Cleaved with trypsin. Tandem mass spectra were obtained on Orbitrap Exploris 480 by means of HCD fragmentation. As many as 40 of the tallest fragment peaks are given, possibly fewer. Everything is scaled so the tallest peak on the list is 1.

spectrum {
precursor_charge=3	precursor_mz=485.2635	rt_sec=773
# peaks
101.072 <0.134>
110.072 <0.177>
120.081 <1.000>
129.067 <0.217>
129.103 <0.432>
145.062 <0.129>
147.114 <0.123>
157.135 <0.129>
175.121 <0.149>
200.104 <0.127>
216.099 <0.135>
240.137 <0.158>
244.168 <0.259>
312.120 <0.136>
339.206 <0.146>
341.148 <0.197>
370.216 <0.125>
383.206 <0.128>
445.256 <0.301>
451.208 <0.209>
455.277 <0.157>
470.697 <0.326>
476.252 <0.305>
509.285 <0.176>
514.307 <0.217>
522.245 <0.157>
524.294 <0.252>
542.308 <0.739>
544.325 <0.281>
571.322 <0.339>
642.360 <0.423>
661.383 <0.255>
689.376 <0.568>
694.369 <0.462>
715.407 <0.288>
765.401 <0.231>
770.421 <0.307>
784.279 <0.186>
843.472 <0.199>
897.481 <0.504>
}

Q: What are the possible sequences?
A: RGIAGSFAGQGHAPK (99%)

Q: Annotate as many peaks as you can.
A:
120.081	F immonium
542.308	b6+
689.376	b7+
694.369	y7+
129.103	y1-H2O+
244.168	y2+
661.383	a7+
524.294	b6-H2O+
765.401	y8+
110.072	H immonium
509.285	y5+
455.277	b5+
216.099	int(AGS)
101.072	Q immonium
383.206	y8++
147.114	y1+